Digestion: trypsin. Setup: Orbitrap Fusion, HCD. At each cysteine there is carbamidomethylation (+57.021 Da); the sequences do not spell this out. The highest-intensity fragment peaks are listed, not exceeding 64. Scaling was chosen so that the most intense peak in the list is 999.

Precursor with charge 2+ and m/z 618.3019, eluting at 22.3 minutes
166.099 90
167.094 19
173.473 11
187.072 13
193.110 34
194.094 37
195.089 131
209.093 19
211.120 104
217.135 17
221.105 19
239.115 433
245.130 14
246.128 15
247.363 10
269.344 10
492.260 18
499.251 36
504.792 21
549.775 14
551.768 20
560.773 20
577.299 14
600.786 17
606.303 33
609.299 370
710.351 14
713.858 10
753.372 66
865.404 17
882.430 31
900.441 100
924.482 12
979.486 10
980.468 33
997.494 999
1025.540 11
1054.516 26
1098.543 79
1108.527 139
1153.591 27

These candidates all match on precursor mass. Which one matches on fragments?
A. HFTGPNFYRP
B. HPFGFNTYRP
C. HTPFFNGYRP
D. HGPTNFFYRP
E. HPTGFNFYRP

C, namely HTPFFNGYRP. Match counts for b and y ions: 3 for A, 3 for B, 10 for C, 4 for D and 4 for E.

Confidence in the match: 0.99
Peak annotations:
a2	211.120
int. PF-CO	217.135
b2-H2O	221.105
b2	239.115
int. PF	245.130
y4	492.260
y8²⁺	499.251
y9²⁺	549.775
b9-H2O²⁺	551.768
b9²⁺	560.773
y5	606.303
p-H2O²⁺	609.299
y6	753.372
y7	900.441
y8-NH3	980.468
y8	997.494
y9	1098.543